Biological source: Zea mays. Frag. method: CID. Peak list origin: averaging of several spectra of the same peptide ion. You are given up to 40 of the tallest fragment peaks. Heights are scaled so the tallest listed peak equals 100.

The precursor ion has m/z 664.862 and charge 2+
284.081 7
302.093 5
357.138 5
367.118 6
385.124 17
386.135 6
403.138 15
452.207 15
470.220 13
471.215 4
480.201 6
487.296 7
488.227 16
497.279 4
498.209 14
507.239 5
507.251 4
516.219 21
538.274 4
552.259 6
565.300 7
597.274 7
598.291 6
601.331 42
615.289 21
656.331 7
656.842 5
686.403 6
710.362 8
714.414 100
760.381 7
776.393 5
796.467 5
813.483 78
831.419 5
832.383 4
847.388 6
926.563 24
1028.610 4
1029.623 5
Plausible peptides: {"EGDTLVINVVNR": "99%"}
Modified residues: none
Monoisotopic mass: 1327.7096 Da
Matched intensity: 75%
Backbone bonds with an ion: 6 of 11
Peak identities: b3-H2O = 284.081 | b3 = 302.093 | b4-H2O = 385.124 | b4 = 403.138 | y4 = 487.296 | a5 = 488.227 | b5-H2O = 498.209 | b5 = 516.219 | b6-H2O = 597.274 | y5 = 601.331 | b6 = 615.289 | parent-NH3++ = 656.331 | parent-NH3++ 13C = 656.842 | b7-H2O = 710.362 | y6 = 714.414 | y7-NH3 = 796.467 | y7 = 813.483 | y8 = 926.563